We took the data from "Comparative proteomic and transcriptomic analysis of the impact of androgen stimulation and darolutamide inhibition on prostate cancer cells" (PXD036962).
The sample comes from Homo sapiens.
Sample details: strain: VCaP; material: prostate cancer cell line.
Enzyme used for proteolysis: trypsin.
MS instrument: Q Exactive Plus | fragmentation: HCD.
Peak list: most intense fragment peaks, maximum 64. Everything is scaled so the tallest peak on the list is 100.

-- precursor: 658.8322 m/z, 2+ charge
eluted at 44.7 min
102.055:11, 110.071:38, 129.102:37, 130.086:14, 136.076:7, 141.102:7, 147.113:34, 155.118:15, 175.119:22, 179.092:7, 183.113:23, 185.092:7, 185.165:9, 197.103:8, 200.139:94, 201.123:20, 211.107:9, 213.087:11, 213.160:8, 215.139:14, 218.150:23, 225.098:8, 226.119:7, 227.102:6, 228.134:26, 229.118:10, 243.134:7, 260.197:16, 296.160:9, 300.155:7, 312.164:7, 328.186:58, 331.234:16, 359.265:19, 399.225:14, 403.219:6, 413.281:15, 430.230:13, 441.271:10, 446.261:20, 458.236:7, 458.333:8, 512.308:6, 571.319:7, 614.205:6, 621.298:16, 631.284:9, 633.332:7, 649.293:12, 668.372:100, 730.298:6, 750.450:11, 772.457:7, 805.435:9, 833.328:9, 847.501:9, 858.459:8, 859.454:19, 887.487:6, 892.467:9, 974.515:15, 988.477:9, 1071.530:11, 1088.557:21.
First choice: (pyro)-QALESHPLEPGR, probability 99%
Mods: cyclisation to pyroglutamate on the N-terminus
Theoretical neutral mass: 1315.6521 Da
Matched intensity: 26%
Bonds covered: 8 of 11
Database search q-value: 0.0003
Species: Homo sapiens
Observed mass: 1315.650 Da
Order taken from the database: Q1-L3, P10-G11
Marked peaks: 668.372 is y6, 110.071 is imm(H), 175.119 is y1, 621.298 is a6, 649.293 is b6, 102.055 is imm(E), 892.467 is y8, 805.435 is y7, 631.284 is b6-H2O, 988.477 is b9, 296.160 is b3, 458.236 is y4, 312.164 is y3-NH3, 571.319 is y5, 403.219 is y7++